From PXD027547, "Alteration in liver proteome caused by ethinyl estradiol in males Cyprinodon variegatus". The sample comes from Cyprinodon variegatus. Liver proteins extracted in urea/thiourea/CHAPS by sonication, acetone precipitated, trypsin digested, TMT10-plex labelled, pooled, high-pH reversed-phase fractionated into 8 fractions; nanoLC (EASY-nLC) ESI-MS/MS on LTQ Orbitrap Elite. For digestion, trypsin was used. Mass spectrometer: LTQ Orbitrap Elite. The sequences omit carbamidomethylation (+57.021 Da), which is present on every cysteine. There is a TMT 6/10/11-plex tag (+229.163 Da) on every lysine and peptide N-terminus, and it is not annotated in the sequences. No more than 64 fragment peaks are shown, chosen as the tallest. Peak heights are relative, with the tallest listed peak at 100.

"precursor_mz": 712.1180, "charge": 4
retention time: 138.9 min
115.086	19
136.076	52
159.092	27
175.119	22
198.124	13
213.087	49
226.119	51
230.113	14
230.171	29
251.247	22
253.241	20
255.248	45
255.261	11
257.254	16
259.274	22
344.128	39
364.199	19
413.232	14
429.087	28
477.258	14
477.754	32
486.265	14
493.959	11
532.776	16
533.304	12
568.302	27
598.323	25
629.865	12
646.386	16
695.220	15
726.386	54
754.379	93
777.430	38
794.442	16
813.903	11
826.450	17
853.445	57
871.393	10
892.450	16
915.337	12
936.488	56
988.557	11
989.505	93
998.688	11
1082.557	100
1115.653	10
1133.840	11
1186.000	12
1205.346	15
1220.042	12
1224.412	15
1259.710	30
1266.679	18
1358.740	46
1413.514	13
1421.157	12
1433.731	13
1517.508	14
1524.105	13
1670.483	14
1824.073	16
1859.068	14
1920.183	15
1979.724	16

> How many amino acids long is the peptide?
Its length is 24 residues.

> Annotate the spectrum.
1082.56 (b8); 754.38 (b5); 989.51 (y9); 853.45 (b6); 936.49 (b7-H2O); 726.39 (b12-NH3++); 136.08 (imm(Y)); 226.12 (internal-PQ); 213.09 (internal-PD); 344.13 (internal-PDM); 777.43 (y7); 477.75 (b7++); 230.17 (intact tag); 159.09 (imm(W)); 568.30 (b4); 598.32 (b9++); 175.12 (y1); 1266.68 (b10); 646.39 (y6); 532.78 (b8-H2O++); 892.45 (y8); 230.11 (internal-TQ); 198.12 (internal-PQ-CO); 533.30 (y5)

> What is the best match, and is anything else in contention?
{"GHSGWVTQIATTPQYPDMILSASR": "99%"}

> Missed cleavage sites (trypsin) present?
The peptide contains none.